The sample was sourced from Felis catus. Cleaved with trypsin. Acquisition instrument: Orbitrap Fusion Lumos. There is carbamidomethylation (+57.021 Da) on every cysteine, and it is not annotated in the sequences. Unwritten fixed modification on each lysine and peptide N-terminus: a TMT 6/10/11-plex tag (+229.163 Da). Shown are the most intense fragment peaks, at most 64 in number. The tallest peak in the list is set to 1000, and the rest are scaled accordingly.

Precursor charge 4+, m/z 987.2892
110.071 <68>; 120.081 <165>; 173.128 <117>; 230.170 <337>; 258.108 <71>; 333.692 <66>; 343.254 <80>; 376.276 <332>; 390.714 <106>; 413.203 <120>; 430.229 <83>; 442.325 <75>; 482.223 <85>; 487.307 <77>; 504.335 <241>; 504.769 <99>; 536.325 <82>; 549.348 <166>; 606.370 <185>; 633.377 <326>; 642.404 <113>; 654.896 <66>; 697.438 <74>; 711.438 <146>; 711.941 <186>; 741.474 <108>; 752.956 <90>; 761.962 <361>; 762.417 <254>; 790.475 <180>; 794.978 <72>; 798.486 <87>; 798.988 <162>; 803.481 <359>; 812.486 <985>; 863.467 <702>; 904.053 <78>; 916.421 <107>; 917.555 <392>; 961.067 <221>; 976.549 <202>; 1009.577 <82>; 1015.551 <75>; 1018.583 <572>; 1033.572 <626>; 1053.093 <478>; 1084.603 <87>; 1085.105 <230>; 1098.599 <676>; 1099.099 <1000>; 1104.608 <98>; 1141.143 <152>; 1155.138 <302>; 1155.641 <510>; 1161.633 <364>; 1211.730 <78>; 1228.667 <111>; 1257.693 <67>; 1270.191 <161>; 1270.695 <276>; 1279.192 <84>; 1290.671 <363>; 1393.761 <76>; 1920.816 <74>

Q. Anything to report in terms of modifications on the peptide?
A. No reportable modification.

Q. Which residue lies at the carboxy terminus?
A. Lysine, written K.

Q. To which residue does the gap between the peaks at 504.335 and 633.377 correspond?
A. gap=129.042; residue=glutamate (E); residue mass=129.043

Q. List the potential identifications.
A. LVAEVSLRNPLTTPLSDCIFTVEGAGLTEEQK
Confidence: very strong

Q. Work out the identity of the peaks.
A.
120.081	immonium F
230.170	intact tag
258.108	internal EQ
343.254	b(1)
376.276	y(1)
413.203	internal PLSD
442.325	b(2)
487.307	y(2)-NH3
504.335	y(2)
549.348	b(8)++
606.370	b(9)++
633.377	y(3)
642.404	b(4)
654.896	b(10)++
711.438	b(11)++
711.941	b(11)++ M+1
741.474	b(5)
752.956	b(12)-H2O++
761.962	b(12)++
762.417	y(4)
803.481	b(13)-H2O++
812.486	b(13)++
863.467	y(5)
917.555	b(15)++
961.067	b(16)++
976.549	y(6)
1009.577	b(17)-H2O++
1018.583	b(17)++
1033.572	y(7)
1098.599	b(18)++
1099.099	b(18)++ M+1
1104.608	y(8)
1155.138	b(19)++
1155.641	b(19)++ M+1
1161.633	y(9)
1211.730	b(9)
1228.667	b(20)++
1270.191	b(21)-H2O++
1270.695	b(21)-NH3++
1279.192	b(21)++
1290.671	y(10)

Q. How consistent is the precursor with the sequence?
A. By calculation the m/z is 987.2866, which means an error of +2.6 ppm.

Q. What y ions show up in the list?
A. y1, y2, y3, y4, y5, y6, y7, y8, y9 and y10.

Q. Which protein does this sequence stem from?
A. Protein-glutamine gamma-glutamyltransferase 2 (TGM2, A0ABI7XYT1), residues 692 to 723.